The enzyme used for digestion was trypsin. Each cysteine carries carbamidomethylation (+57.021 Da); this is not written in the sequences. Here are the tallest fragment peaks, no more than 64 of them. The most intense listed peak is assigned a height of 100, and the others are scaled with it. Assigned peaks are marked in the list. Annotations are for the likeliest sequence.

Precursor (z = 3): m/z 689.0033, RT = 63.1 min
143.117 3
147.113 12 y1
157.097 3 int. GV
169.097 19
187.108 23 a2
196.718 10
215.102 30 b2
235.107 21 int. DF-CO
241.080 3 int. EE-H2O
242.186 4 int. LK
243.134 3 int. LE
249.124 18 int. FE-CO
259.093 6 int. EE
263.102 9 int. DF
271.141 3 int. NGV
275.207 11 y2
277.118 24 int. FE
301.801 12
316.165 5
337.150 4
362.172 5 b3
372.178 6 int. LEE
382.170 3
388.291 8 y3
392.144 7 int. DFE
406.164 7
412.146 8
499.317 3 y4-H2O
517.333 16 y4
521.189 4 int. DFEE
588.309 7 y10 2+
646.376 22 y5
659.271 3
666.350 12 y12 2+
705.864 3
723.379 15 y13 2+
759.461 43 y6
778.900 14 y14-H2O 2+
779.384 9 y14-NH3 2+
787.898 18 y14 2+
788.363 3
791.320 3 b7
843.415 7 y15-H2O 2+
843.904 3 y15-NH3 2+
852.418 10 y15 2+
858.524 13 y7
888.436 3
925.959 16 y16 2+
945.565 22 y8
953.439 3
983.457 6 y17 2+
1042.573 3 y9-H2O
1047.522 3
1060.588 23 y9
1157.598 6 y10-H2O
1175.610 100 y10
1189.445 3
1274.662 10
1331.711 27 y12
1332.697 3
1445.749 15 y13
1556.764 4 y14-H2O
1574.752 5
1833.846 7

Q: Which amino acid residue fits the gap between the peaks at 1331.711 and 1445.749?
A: The residue mass of asparagine (N) is 114.043, which matches the gap of 114.038.

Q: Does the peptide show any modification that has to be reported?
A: No.

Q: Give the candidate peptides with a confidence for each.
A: VDFEENGVDDSVLEELKK [very high]